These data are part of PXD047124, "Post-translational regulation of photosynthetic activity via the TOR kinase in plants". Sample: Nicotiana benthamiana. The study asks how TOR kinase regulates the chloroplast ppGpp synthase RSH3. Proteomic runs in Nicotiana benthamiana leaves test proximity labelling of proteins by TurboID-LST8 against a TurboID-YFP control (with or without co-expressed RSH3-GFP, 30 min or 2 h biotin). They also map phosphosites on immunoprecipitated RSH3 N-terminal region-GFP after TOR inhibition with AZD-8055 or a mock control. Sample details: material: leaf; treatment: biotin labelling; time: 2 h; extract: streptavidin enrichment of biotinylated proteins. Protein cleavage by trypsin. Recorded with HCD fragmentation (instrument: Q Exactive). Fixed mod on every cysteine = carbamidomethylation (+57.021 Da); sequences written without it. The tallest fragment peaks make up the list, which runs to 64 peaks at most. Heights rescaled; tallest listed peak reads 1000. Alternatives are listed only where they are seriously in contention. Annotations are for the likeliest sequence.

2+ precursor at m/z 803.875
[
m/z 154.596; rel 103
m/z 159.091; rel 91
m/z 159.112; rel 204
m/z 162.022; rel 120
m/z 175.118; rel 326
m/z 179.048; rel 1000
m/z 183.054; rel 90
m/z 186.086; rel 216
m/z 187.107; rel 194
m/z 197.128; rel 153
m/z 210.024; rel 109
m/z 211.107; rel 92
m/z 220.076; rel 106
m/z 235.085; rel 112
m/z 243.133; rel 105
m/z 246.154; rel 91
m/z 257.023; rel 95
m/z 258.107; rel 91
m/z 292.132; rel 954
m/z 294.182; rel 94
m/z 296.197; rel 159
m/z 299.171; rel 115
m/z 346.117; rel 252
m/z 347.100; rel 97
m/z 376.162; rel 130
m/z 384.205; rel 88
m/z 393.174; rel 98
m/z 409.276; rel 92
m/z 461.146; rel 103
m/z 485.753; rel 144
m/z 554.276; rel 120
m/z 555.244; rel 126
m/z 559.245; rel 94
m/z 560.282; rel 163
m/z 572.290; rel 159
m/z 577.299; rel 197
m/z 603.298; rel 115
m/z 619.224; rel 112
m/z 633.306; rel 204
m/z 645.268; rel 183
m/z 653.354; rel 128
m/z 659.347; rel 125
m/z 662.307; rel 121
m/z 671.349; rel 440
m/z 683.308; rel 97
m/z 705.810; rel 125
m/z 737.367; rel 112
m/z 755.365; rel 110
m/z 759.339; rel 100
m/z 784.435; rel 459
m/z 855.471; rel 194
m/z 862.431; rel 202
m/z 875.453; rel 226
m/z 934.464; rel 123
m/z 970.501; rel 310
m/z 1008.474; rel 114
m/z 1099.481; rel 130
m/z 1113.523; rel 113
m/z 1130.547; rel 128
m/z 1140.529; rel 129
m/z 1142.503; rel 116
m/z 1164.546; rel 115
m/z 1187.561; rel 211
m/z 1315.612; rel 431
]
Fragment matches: 179.048 [y(1) +C]; 292.132 [y(2) +L]; 376.162 [b(3) +CSK]; 572.290 [b(5) +PV]; 671.349 [b(6) +V]; 784.435 [b(7) +I]; 855.471 [b(8) +A]; 970.501 [b(9) +D]; 485.753 [b(9) 2+]; 1130.547 [b(10) +C]; 1187.561 [b(11) +G]; 1315.612 [b(12) +Q]; 554.276 [b(5)-H2O]; 653.354 [b(6)-H2O]; 384.205 [b(7)-NH3 2+]; 1113.523 [b(10)-NH3]; 220.076 [a(2)]; 186.086 [int GQ]; 197.128 [int PV]; 296.197 [int PVV]; 299.171 [int GQL]; 346.117 [int CGQ]; 347.100 [int ADC]; 461.146 [int DCGQ]
Candidates, best first:
#1 CSKPVVIADCGQLC, probability 99%
Modified residues: only the fixed ones
Elemental formula: C65H111N19O22S3
Calculated monoisotopic mass: 1605.7313 Da
Explained intensity: 54%
Bonds covered: 10 of 13
Order not shown by the fragments: C1-K3, P4-V5